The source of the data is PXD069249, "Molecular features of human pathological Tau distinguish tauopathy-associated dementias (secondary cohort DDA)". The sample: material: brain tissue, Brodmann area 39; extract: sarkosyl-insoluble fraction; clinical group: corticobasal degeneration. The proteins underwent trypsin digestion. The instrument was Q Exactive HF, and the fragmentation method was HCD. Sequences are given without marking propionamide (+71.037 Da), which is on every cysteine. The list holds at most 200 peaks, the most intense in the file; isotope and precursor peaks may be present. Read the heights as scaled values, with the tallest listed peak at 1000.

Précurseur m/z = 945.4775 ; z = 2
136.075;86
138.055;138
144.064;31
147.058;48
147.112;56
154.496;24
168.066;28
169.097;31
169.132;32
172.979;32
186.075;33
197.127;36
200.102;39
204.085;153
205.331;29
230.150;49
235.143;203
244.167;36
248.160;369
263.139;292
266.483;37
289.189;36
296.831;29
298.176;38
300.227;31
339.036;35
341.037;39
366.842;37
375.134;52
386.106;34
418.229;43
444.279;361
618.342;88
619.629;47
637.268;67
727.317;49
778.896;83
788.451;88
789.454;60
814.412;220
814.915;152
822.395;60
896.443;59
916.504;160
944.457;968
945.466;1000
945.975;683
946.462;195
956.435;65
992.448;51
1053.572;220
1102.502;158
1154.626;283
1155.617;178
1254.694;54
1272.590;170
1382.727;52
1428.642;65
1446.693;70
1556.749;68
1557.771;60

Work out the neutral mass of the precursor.
1888.940 Da; that is (m/z − 1.00728) times 2.

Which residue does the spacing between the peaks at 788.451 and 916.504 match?
Peak-to-peak difference 128.053; matches glutamine (Q), residue mass 128.059.

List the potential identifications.
VYACEVTHQGLSSPVTK
Assignment confidence: very strong

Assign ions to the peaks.
136.075 -> immonium Y | 147.112 -> y1 | 169.132 -> internal-PV-CO | 197.127 -> internal-PV | 230.150 -> y2-H2O | 235.143 -> a2 | 248.160 -> y2 | 263.139 -> b2 | 298.176 -> internal-PVT | 375.134 -> internal-ACE | 444.279 -> y4 | 618.342 -> y6 | 637.268 -> b5 | 778.896 -> y14²⁺ | 788.451 -> y8 | 789.454 -> y8+i | 814.412 -> y15²⁺ | 814.915 -> y15²⁺+i | 916.504 -> y9 | 956.435 -> b8-H2O | 1053.572 -> y10 | 1102.502 -> b9 | 1154.626 -> y11 | 1272.590 -> b11 | 1382.727 -> y13 | 1428.642 -> b13-H2O | 1446.693 -> b13 | 1556.749 -> y14

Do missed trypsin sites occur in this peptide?
No, none.